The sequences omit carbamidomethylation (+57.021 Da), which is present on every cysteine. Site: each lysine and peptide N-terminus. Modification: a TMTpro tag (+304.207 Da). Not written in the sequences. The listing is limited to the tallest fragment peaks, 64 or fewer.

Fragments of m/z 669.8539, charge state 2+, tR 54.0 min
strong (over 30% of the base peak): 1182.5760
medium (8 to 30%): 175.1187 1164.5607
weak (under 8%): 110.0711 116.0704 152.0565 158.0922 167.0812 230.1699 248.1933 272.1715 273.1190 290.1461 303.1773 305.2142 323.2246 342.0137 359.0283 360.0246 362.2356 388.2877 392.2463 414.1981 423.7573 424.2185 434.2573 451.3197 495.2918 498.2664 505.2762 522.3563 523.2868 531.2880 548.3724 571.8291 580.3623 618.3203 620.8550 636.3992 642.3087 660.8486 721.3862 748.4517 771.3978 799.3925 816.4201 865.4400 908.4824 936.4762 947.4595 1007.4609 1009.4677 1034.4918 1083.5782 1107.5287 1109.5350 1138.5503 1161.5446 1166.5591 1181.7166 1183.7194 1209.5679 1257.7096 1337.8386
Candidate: SMPTSGALDR 99%
Modifications: only the fixed ones
Precursor error: -0.1 ppm
Matched intensity: 23%
Species: Mus musculus
Interpreted peaks:
175.1187 → y1 +R
290.1461 → y2 +D
531.2880 → y5 +GAL
618.3203 → y6 +S
816.4201 → y8 +PT
947.4595 → y9 +M
392.2463 → b1 +S
523.2868 → b2 +M
721.3862 → b4 +PT
865.4400 → b6 +SG
936.4762 → b7 +A
158.0922 → y1-NH3
273.1190 → y2-NH3
799.3925 → y8-NH3
505.2762 → b2-H2O
495.2918 → a2
908.4824 → a7
660.8486 → precursor-H2O^2
414.1981 → internal-PTSGA
305.2142 → intact tag

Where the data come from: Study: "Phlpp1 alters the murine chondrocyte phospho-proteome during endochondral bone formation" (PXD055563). The sample derives from Mus musculus. Conditions of this sample: material: chondrocytes; extract: phosphopeptide enriched (Fe-NTA); fraction: 11. Protease: trypsin. Spectrometer: Orbitrap Fusion Lumos.